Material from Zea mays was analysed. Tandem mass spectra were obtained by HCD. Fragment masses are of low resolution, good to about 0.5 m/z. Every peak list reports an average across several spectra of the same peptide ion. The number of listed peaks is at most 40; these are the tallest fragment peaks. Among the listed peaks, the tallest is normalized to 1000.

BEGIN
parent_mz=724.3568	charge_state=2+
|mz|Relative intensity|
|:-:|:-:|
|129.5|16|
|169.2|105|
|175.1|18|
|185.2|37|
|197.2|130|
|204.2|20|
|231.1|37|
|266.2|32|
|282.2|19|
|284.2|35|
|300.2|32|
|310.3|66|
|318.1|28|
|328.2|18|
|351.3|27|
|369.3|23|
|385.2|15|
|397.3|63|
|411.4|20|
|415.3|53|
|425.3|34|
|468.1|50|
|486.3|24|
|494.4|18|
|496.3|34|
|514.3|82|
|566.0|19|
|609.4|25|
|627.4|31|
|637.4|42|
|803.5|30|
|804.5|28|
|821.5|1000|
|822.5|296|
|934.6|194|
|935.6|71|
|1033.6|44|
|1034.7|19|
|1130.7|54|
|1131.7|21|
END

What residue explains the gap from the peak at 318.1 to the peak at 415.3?
The gap amounts to 97.2; the matching residue is proline (P) at residue mass 97.1.

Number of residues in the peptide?
Length: 13 residues.

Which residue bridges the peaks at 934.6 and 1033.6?
A difference of 99.0 is observed; it matches valine (V), residue mass 99.1.

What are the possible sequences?
* DDSPVLPSPTTYR (confidence 99%)

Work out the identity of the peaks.
175.1 y1 | 637.4 y5 | 821.5 y7 | 411.4 y7^2 | 934.6 y8 | 468.1 y8^2 | 1033.6 y9 | 1130.7 y10 | 231.1 b2 | 318.1 b3 | 415.3 b4 | 514.3 b5 | 627.4 b6 | 803.5 y7-18 | 300.2 b3-18 | 397.3 b4-18 | 496.3 b5-18 | 486.3 a5 | 822.5 y7 M+1 | 935.6 y8 M+1 | 1034.7 y9 M+1 | 1131.7 y10 M+1